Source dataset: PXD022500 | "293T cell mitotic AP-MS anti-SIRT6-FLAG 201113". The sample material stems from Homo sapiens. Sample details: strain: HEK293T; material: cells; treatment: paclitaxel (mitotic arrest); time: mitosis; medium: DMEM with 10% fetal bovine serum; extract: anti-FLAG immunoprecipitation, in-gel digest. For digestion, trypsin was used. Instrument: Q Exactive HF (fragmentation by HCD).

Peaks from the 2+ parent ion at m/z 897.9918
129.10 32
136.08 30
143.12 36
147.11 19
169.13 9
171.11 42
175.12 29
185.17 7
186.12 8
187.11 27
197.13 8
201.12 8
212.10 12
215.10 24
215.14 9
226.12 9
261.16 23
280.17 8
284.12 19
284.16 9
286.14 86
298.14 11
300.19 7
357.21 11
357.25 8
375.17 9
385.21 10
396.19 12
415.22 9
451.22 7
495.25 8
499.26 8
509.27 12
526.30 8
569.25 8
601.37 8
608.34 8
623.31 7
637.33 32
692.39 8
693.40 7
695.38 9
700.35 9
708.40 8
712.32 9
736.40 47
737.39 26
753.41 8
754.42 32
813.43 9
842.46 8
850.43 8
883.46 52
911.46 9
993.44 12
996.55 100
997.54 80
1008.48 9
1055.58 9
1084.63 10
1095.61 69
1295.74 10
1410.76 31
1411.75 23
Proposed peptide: GLDVDSLVIEH[+15.9949]IQVNK
Match confidence: strong
Modified residues: oxidation on H11 | Molecular formula: C78H131N21O27 | Theoretical neutral mass: 1793.9523 Da | From protein: Large ribosomal subunit protein uL22 (RPL17, P18621) | Protein's organism: Homo sapiens | Neutral mass: 1793.969 Da | Residues the ladder does not order: G1-L2, S6-L7, I12-V14
Peak annotations:
129.10 32 y1-H2O
136.08 30 unassigned
143.12 36 a2
147.11 19 y1
169.13 9 unassigned
171.11 42 b2
175.12 29 unassigned
185.17 7 unassigned
186.12 8 unassigned
187.11 27 internal DV-CO
197.13 8 unassigned
201.12 8 internal SL
212.10 12 unassigned
215.10 24 internal DV
215.14 9 unassigned
226.12 9 unassigned
261.16 23 y2
280.17 8 unassigned
284.12 19 unassigned
284.16 9 unassigned
286.14 86 b3
298.14 11 unassigned
300.19 7 internal SLV
357.21 11 a4
357.25 8 unassigned
375.17 9 unassigned
385.21 10 b4
396.19 12 internal IEH[+15.9949]
415.22 9 internal VDSL
451.22 7 unassigned
495.25 8 internal VIEH[+15.9949]
499.26 8 unassigned
509.27 12 internal IEH[+15.9949]I
526.30 8 unassigned
569.25 8 b6-H2O
601.37 8 y5
608.34 8 unassigned
623.31 7 unassigned
637.33 32 unassigned
692.39 8 unassigned
693.40 7 unassigned
695.38 9 unassigned
700.35 9 b7
708.40 8 unassigned
712.32 9 unassigned
736.40 47 unassigned
737.39 26 y6-NH3
753.41 8 unassigned
754.42 32 y6
813.43 9 unassigned
842.46 8 unassigned
850.43 8 unassigned
883.46 52 y7
911.46 9 unassigned
993.44 12 unassigned
996.55 100 y8
997.54 80 unassigned
1008.48 9 unassigned
1055.58 9 unassigned
1084.63 10 unassigned
1095.61 69 y9
1295.74 10 y11
1410.76 31 y12
1411.75 23 unassigned